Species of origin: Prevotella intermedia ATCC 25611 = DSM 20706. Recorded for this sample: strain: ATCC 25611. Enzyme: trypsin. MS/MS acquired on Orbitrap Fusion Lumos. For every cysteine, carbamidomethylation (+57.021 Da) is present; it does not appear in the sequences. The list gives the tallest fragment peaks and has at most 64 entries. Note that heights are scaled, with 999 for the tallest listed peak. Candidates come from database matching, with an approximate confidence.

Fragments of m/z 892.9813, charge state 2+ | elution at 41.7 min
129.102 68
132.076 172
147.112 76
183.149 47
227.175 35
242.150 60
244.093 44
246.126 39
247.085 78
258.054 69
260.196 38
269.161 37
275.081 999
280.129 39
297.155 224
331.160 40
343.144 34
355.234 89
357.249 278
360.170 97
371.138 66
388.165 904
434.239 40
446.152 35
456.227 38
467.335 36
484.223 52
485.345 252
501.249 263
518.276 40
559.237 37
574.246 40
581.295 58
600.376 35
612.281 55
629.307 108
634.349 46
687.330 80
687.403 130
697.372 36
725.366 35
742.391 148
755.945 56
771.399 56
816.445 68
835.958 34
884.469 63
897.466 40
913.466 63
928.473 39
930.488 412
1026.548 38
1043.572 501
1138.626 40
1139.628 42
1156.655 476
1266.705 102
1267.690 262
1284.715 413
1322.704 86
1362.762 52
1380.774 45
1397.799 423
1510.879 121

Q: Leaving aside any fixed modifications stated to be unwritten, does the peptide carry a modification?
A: The answer is no.

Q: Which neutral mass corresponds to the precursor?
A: The value is 1783.948 Da, the product of (m/z − 1.00728) and 2.

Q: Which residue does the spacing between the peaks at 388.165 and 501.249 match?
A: The gap equals 113.084 and corresponds to leucine or isoleucine (L/I), which has a residue mass of 113.084.

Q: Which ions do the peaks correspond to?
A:
m/z 129.102: y1-H2O
m/z 147.112: y1
m/z 227.175: int LL
m/z 242.150: int LQ
m/z 244.093: int NE
m/z 247.085: a2
m/z 258.054: b2-NH3
m/z 260.196: y2
m/z 275.081: b2
m/z 331.160: int SDK
m/z 355.234: int LLQ
m/z 357.249: y3
m/z 360.170: a3
m/z 371.138: b3-NH3
m/z 388.165: b3
m/z 446.152: int NESD
m/z 467.335: y4-H2O
m/z 484.223: b4-NH3
m/z 485.345: y4
m/z 501.249: b4
m/z 600.376: y5
m/z 612.281: b5-NH3
m/z 629.307: b5
m/z 634.349: y11-NH3++
m/z 687.403: y6
m/z 725.366: b6-NH3
m/z 742.391: b6
m/z 755.945: y13++
m/z 816.445: y7
m/z 835.958: y14++
m/z 884.469: precursor-NH3++
m/z 913.466: y8-NH3
m/z 930.488: y8
m/z 1026.548: y9-NH3
m/z 1043.572: y9
m/z 1139.628: y10-NH3
m/z 1156.655: y10
m/z 1266.705: y11-H2O
m/z 1267.690: y11-NH3
m/z 1284.715: y11
m/z 1380.774: y12-NH3
m/z 1397.799: y12
m/z 1510.879: y13

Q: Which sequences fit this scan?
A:
1) NCLLQLLNESDKPIK [99%]

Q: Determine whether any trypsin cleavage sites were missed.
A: Zero missed sites.

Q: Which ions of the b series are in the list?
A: b2, b3, b4, b5 and b6.

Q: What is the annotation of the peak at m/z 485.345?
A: The annotation at m/z 485.345 is y4, which stands for the last 4 residues (KPIK), charge 1+.

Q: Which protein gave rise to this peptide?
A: SbsA Ig-like domain-containing protein (CTM46_01715, A0A2D3LI35), residues 529 to 543; number of other genes with the same peptide: 10.